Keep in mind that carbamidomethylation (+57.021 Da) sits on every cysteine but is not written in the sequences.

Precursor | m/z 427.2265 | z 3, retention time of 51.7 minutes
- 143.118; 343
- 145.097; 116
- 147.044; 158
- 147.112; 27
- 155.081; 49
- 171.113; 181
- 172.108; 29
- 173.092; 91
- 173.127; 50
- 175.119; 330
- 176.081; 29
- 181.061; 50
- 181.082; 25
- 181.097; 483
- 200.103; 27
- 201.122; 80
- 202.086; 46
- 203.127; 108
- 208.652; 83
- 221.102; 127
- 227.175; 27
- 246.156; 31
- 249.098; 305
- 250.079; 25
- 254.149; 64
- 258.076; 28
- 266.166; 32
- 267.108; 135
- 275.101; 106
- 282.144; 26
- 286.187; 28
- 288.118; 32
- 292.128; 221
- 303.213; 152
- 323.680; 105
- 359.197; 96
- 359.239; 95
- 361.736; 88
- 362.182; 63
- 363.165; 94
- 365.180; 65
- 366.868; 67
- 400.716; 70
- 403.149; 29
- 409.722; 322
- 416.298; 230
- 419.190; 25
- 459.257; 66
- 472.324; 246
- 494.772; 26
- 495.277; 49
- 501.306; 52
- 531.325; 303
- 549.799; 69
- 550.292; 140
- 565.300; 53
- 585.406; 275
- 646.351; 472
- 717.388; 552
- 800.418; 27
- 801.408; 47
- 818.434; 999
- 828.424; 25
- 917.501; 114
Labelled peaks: int(AV-CO) = 143.118, int(TA-CO) = 145.097, int(TA-H2O) = 155.081, int(AV) = 171.113, int(QA-CO) = 172.108, int(TA) = 173.092, int(VT-CO) = 173.127, y1 = 175.119, int(QA) = 200.103, int(VT) = 201.122, y3^2+ = 208.652, y4^2+ = 266.166, b2-NH3 = 275.101, y2-NH3 = 286.187, int(TAD) = 288.118, b2 = 292.128, y2 = 303.213, y5^2+ = 323.680, y6^2+ = 359.197, b3 = 363.165, y7-H2O^2+ = 400.716, int(TADD) = 403.149, y7^2+ = 409.722, y3 = 416.298, y8^2+ = 459.257, y9^2+ = 494.772, y4 = 531.325, y10-H2O^2+ = 549.799, y10-NH3^2+ = 550.292, y5 = 646.351, y6 = 717.388, y7-H2O = 800.418, y7-NH3 = 801.408, y7 = 818.434, y8 = 917.501
Candidates:
1. YQAVTADDIKR | 99%
Mods: none
Molecular formula: C55H90N16O19
Monoisotopic mass: 1278.6568 Da
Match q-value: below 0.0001
Order not shown by the fragments: Y1-Q2

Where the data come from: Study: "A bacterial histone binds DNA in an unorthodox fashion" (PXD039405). Experimental condition: organism: Bdellovibrio bacteriovorus; material: cells; extract: whole cell extract; method: Q Exactive, HCD, 120 min gradient. Peptides were produced with trypsin as the protease. Note that fragmentation was by HCD.